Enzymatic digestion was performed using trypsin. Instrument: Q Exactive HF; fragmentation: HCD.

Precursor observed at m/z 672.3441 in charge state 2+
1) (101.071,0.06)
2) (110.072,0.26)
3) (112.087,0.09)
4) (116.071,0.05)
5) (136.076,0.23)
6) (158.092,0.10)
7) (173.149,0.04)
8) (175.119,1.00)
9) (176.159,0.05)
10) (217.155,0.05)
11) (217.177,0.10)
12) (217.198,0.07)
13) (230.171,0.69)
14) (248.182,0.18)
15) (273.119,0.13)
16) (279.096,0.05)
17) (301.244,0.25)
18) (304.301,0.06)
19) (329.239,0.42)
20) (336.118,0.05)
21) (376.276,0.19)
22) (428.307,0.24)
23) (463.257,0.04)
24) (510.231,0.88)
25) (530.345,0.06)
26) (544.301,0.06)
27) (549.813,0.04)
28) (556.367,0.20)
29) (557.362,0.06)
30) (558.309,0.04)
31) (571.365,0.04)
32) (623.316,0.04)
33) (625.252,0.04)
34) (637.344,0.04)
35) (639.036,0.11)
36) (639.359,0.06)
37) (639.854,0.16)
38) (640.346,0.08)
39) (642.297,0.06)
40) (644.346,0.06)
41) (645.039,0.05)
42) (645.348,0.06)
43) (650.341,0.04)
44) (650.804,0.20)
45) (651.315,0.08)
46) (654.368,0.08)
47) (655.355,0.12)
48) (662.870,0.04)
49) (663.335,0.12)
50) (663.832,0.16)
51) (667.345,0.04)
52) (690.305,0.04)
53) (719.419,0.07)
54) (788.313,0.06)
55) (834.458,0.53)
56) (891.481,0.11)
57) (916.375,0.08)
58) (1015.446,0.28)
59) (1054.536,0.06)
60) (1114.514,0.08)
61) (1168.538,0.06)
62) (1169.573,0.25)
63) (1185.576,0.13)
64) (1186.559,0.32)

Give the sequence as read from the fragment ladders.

Charge 2+ and m/z 672.3441 put the neutral mass of the precursor at 1342.674 Da.

In the y series, reading runs from the C-terminus and begins at water plus a proton (19.018):
y1 175.119: +156.101 = R
y? 510.231: +335.112 = residues not identified by this step
y? 625.252: +115.021 = D
y? 788.313: +163.061 = Y
y? 916.375: +128.062 = Q
y? 1015.446: +99.071 = V
MH+ - last y ion: 328.23 = V with the terminal +229.16

b series, N-terminal residue first, counted from a proton (1.007):
b1 329.239: +328.232 = V with the terminal +229.16
b2 428.307: +99.068 = V
b3 556.367: +128.060 = Q
b4 719.419: +163.052 = Y
b5 834.458: +115.039 = D
b6 891.481: +57.023 = G
b7 1054.536: +163.055 = Y
b8 1169.573: +115.037 = D
End of the b ladder to MH+ - H2O: 156.10 = R

We match the spectrum to [TMT6plex]-VVQYDGYDR, calculated mass 1342.672 Da.

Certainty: firm, 99%
Peak identities:
immonium Q 101.07
immonium R-NH3 112.09
immonium Y 136.08
y(1)-NH3 158.09
y(1) 175.12
whole tag 230.17
y(2)-NH3 273.12
int YD 279.10
a(1) 301.24
b(1) 329.24
int YDG 336.12
b(2) 428.31
y(4) 510.23
b(3) 556.37
y(5) 625.25
p-H2O++ 663.34
p-NH3++ 663.83
b(4) 719.42
y(6) 788.31
b(5) 834.46
b(6) 891.48
y(7) 916.38
y(8) 1015.45
b(7) 1054.54
b(8) 1169.57